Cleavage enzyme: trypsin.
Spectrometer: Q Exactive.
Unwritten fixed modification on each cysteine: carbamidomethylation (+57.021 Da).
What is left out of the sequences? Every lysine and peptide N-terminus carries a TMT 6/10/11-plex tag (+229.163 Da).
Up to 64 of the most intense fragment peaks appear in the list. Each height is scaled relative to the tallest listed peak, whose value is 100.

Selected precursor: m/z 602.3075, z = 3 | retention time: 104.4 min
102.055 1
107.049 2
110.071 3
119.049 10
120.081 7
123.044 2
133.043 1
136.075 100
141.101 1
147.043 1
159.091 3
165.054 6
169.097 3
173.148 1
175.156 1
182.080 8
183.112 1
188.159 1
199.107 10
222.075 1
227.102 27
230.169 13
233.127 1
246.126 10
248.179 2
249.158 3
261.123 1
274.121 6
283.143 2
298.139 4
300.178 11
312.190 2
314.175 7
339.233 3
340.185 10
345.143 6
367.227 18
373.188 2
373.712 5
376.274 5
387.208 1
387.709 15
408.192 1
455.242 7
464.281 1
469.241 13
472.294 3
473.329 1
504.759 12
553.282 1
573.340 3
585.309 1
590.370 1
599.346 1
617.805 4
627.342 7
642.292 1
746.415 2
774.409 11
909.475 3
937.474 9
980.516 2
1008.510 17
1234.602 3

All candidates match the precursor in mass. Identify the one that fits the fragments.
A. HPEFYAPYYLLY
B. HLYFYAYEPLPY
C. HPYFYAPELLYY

Answer: C, HPYFYAPELLYY. b and y ion matches: 5 for A, 2 for B and 15 for C.

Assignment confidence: 99%
Peak labels: [(102.055, "imm. E"), (110.071, "imm. H"), (120.081, "imm. F"), (136.075, "imm. Y"), (141.101, "int AP-CO"), (169.097, "int AP"), (182.080, "y1"), (199.107, "int PE-CO"), (227.102, "int PE"), (230.169, "cleaved tag"), (233.127, "int PY-CO"), (261.123, "int PY"), (298.139, "int APE"), (314.175, "b3^2+"), (339.233, "a1"), (340.185, "int PEL"), (345.143, "y2"), (367.227, "b1"), (387.709, "b4^2+"), (408.192, "int PYF"), (464.281, "b2"), (469.241, "b5^2+"), (504.759, "b6^2+"), (553.282, "b7^2+"), (599.346, "a3"), (617.805, "b8^2+"), (627.342, "b3"), (642.292, "int PYFYA"), (746.415, "a4"), (774.409, "b4"), (909.475, "a5"), (937.474, "b5"), (980.516, "a6"), (1008.510, "b6"), (1234.602, "b8")]